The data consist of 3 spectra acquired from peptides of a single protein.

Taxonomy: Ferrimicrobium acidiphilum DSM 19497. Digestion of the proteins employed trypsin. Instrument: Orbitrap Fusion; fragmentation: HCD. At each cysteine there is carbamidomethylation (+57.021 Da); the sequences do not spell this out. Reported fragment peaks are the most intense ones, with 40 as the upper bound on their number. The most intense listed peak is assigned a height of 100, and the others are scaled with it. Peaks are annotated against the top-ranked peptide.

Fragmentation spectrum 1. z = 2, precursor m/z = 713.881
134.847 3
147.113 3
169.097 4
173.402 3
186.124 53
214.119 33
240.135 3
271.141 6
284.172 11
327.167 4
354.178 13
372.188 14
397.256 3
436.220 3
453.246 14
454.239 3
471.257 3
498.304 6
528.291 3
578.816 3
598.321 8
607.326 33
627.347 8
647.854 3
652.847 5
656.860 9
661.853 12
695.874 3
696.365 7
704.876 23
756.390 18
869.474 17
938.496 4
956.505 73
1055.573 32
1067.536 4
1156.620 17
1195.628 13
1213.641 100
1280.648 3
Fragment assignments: 147.113 -> y1; 284.172 -> y2; 397.256 -> y3; 498.304 -> y4; 627.347 -> y5; 756.390 -> y6; 869.474 -> y7; 956.505 -> y8; 1055.573 -> y9; 528.291 -> y9^2; 1156.620 -> y10; 578.816 -> y10^2; 1213.641 -> y11; 607.326 -> y11^2; 656.860 -> y12^2; 214.119 -> b2; 271.141 -> b3; 372.188 -> b4; 471.257 -> b5; 1280.648 -> b12; 938.496 -> y8-H2O; 1195.628 -> y11-H2O; 598.321 -> y11-H2O^2; 647.854 -> y12-H2O^2; 354.178 -> b4-H2O; 453.246 -> b5-H2O; 186.124 -> a2; 704.876 -> prec-H2O^2
First choice: NVGTVSLEETIHK
Certainty: 99%

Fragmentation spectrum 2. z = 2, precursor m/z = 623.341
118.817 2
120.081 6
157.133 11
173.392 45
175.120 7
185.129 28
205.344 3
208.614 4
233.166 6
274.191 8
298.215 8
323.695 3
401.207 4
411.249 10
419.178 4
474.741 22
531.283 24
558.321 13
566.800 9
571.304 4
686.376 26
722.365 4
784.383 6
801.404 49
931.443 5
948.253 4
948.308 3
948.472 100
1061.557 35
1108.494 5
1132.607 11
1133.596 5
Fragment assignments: 175.120 -> y1; 274.191 -> y2; 411.249 -> y3; 558.321 -> y4; 686.376 -> y5; 801.404 -> y6; 401.207 -> y6^2; 948.472 -> y7; 474.741 -> y7^2; 1061.557 -> y8; 531.283 -> y8^2; 1132.607 -> y9; 566.800 -> y9^2; 185.129 -> b2; 298.215 -> b3; 784.383 -> y6-NH3; 931.443 -> y7-NH3; 157.133 -> a2; 120.081 -> immonium F
First choice: LAIFDQFHVR
Certainty: 99%

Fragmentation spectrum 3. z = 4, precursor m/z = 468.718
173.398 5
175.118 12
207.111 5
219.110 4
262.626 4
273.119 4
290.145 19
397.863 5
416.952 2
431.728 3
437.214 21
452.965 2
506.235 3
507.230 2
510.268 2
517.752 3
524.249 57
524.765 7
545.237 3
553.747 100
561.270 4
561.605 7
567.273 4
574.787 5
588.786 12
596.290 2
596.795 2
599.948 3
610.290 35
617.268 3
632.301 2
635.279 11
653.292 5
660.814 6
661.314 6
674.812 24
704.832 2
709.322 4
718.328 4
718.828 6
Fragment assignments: 175.118 -> y1; 290.145 -> y2; 437.214 -> y3; 219.110 -> y3^2; 524.249 -> y4; 262.626 -> y4^2; 653.292 -> y5; 567.273 -> y13^3; 553.747 -> b9^2; 610.290 -> b10^2; 674.812 -> b11^2; 718.328 -> b12^2; 273.119 -> y2-NH3; 506.235 -> y4-H2O; 635.279 -> y5-H2O; 545.237 -> b9-NH3^2; 709.322 -> b12-H2O^2; 718.828 -> b12^2+i
First choice: GDVRYDREDLESFDR
Certainty: 99%

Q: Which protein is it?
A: Ribonuclease G (rng, A0A0D8FY37).

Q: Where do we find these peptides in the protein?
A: GDVRYDREDLESFDR (173-187), LAIFDQFHVR (364-373), NVGTVSLEETIHK (410-422).

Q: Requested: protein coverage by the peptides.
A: Sequence coverage is 7% (38 of 521 residues).